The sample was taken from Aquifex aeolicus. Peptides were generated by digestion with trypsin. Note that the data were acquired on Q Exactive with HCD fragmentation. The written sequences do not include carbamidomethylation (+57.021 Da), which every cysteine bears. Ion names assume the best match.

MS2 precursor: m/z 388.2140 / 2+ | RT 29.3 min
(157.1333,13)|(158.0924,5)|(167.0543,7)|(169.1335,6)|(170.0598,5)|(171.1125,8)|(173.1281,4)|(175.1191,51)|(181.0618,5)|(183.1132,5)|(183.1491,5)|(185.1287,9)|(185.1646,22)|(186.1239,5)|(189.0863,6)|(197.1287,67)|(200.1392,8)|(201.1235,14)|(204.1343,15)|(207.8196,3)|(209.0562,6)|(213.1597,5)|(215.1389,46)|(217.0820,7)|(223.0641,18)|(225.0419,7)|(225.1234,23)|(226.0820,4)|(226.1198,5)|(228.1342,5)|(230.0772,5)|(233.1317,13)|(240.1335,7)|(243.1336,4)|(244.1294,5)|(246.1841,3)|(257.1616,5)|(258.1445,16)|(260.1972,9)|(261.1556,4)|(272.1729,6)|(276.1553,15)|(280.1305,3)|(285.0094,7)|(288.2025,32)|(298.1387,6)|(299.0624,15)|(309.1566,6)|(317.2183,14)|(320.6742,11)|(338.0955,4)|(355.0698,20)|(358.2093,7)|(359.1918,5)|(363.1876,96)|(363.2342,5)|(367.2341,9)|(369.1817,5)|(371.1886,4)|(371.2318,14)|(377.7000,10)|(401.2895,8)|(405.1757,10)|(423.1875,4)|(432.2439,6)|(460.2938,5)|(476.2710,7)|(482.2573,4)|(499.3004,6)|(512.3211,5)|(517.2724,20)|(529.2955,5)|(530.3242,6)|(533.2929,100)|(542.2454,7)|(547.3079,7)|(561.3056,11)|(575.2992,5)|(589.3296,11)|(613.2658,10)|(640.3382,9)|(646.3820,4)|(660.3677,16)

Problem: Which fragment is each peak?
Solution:
276.1553,y(2) +EK
363.1876,y(3) +S
476.2710,y(4) +I
533.2929,y(5) +G
646.3820,y(6) +L
243.1336,b(2) +EL
258.1445,y(2)-H2O
225.1234,b(2)-H2O
482.2573,b(5)-H2O
215.1389,a(2)
371.2318,LGIS internal

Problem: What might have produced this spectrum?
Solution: ELGISEK
Confidence in the match: firm, 99%

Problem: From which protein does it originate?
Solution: Spermatogenesis-associated protein 20-like TRX domain-containing protein (aq_2146, O67902), residues 387 to 393.

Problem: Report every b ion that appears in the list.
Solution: b2.

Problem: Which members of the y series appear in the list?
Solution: y2, y3, y4, y5 and y6.

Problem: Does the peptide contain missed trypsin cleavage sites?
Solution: Zero missed sites.